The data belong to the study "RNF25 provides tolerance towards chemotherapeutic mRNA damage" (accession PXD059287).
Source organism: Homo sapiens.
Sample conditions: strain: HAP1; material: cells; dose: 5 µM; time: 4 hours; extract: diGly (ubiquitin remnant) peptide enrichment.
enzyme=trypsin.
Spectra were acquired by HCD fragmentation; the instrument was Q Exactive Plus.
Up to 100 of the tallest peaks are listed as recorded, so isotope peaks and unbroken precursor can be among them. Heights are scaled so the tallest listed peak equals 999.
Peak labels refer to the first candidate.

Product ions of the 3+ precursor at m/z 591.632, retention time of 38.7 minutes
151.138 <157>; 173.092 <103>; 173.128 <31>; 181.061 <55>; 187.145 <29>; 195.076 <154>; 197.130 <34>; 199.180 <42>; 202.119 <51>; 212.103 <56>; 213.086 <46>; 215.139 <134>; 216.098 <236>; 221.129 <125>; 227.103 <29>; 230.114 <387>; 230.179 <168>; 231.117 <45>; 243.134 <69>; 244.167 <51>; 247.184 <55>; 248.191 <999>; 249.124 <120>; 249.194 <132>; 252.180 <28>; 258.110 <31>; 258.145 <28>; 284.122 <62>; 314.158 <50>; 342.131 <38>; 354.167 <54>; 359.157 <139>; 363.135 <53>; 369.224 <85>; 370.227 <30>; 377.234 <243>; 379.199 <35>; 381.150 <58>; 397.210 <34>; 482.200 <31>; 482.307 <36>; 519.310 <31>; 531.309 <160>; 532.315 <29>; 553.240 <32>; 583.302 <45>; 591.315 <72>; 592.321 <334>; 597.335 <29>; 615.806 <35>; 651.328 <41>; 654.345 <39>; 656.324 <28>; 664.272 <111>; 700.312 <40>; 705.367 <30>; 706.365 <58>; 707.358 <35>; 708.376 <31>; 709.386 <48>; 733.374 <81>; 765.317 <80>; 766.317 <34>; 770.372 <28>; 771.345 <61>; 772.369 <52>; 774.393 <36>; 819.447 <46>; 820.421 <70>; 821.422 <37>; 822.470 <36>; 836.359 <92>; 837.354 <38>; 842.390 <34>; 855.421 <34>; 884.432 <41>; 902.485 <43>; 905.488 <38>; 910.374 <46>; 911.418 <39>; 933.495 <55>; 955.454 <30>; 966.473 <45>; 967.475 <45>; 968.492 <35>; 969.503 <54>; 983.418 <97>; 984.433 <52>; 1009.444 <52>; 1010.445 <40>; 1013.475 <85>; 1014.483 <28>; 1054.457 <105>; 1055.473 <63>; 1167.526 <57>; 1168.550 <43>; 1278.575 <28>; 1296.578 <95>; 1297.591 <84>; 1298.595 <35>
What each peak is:
151.138 y1 +K[+4.0251]
248.191 y2 +P
531.309 y5 +PAD
774.393 y7 +QD
615.806 y11++
651.328 y12++ +A
230.114 b2 +TQ
359.157 b3 +E
230.179 y2-H2O
212.103 b2-H2O
213.086 b2-NH3
342.131 b3-NH3
202.119 a2
284.122 DPA internal
381.150 HQD internal
482.200 THQD internal
231.117 b2 iso1
249.194 y2 iso1
532.315 y5 iso1
Possible peptides:
* TQELAFATHQDPADPK[+4.0251]	firm
Calculated monoisotopic mass: 1771.8679 Da
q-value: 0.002
Protein's organism: Homo sapiens
Observed mass: 1771.874 Da
Order not fixed by the main ion series: T1-Q2, F6-H9, Q10-D11, P12-D14